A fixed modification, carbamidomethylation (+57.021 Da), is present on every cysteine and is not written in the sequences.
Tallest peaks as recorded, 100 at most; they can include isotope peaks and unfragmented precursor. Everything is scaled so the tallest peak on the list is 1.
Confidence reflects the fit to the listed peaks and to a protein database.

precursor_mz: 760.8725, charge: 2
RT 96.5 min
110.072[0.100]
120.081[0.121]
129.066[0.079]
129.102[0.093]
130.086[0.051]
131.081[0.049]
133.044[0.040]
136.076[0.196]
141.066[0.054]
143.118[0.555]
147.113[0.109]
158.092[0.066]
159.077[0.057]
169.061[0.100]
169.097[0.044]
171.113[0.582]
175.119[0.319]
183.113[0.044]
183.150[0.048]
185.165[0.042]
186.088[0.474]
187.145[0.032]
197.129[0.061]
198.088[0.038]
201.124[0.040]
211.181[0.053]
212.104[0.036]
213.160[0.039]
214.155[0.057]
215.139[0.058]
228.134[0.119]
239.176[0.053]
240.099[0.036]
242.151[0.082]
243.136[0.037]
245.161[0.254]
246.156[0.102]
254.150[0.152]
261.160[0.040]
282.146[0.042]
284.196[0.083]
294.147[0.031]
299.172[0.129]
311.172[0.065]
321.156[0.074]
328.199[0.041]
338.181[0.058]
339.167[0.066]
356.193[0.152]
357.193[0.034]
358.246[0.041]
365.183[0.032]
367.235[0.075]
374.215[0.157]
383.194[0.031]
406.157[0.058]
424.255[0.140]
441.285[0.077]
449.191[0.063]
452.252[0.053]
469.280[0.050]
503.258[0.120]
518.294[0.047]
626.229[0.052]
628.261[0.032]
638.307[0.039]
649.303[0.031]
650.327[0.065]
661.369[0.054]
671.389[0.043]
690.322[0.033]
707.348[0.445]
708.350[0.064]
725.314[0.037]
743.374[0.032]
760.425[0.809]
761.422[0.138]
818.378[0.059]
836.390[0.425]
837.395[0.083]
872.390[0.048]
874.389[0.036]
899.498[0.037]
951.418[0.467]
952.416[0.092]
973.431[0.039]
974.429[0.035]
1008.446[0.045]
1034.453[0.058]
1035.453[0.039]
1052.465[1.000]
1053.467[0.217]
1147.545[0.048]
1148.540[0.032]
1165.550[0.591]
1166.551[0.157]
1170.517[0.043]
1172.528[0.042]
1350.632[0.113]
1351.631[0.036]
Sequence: GLGQLTDEGFEQAR
Estimated probability: 0.99
Other candidates: none close
Chemical formula: C64H101N19O24 | Calculated monoisotopic mass: 1519.7267 Da | Precursor error: +2.5 ppm | Explained intensity: 64% | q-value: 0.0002 | Neutral mass: 1519.730 Da | Residues whose order the peaks leave open: G1-L2
Annotated peaks: 175.119 [y1 +R]; 246.156 [y2 +A]; 374.215 [y3 +Q]; 503.258 [y4 +E]; 650.327 [y5 +F]; 707.348 [y6 +G]; 836.390 [y7 +E]; 951.418 [y8 +D]; 1052.465 [y9 +T]; 1165.550 [y10 +L]; 1350.632 [y12 +GQ]; 171.113 [b2 +GL]; 228.134 [b3 +G]; 356.193 [b4 +Q]; 469.280 [b5 +L]; 158.092 [y1-NH3]; 690.322 [y6-NH3]; 818.378 [y7-H2O]; 1034.453 [y9-H2O]; 638.307 [y11-H2O²⁺]; 338.181 [b4-H2O]; 339.167 [b4-NH3]; 452.252 [b5-NH3]; 143.118 [a2]; 328.199 [a4]; 441.285 [a5]; 186.088 [GQ internal]; 187.145 [LT-CO internal]; 197.129 [LT-H2O internal]; 214.155 [QL-CO internal]; 215.139 [LT internal]; 242.151 [QL internal]; 299.172 [LGQ internal]; 120.081 [F immonium]; 357.193 [b4 isotope]; 708.350 [y6 isotope]; 837.395 [y7 isotope]; 952.416 [y8 isotope]; 1035.453 [y9-H2O isotope]; 1053.467 [y9 isotope]; 1166.551 [y10 isotope]; 1351.631 [y12 isotope]

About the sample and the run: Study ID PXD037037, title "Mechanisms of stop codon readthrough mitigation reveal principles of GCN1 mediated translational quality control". The study covers Caenorhabditis elegans and Homo sapiens. Digestion of the proteins employed trypsin. Instrument = Q Exactive HF; fragmentation = HCD.